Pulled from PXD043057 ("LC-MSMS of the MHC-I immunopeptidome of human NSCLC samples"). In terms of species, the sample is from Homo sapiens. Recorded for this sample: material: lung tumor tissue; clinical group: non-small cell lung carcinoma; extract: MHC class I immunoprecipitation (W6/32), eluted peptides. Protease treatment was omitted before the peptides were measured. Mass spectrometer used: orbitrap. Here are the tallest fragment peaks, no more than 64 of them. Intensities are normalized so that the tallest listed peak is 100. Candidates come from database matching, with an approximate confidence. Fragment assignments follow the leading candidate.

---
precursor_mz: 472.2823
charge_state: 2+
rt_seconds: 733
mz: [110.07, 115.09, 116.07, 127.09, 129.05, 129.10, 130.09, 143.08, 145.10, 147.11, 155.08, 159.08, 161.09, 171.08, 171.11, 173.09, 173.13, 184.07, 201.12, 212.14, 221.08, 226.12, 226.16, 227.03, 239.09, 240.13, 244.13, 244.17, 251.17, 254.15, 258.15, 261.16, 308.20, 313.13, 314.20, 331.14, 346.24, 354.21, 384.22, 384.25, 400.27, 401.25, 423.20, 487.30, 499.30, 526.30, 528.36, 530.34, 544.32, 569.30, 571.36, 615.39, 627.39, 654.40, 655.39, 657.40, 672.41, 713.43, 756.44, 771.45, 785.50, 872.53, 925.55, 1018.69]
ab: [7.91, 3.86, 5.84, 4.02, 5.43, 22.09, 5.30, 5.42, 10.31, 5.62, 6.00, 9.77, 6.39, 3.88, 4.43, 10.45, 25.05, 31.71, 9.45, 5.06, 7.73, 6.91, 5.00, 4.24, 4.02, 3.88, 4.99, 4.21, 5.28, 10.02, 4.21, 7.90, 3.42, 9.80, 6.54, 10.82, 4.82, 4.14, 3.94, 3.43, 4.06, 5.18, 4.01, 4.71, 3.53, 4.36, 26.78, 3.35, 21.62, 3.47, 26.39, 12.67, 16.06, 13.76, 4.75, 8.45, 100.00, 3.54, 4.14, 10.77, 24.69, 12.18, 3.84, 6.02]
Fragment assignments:
m/z 147.11: y1
m/z 346.24: y3
m/z 571.36: y5
m/z 872.53: y8
m/z 173.09: b2
m/z 129.10: y1-H2O
m/z 130.09: y1-NH3
m/z 201.12: y2-NH3
m/z 155.08: b2-H2O
m/z 254.15: b3-H2O
m/z 145.10: a2
m/z 244.17: a3
m/z 354.21: internal PQK
ID: ATVTPQKAK, probability 99%
Chemical formula: C41H74N12O13 | Calculated monoisotopic mass: 942.5498 Da | Share of listed intensity explained: 21% | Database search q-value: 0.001 | Protein match: Regulator of cell cycle RGCC (RGCC, Q9H4X1) | Protein positions: 108-116 | Organism: Homo sapiens | Observed mass: 942.550 Da
Probable second peptide in the scan: ASIGSPKRK (2+, m/z 472.29): b2 159.08, y4 528.36, y5 615.39, y6 672.41, y7 785.50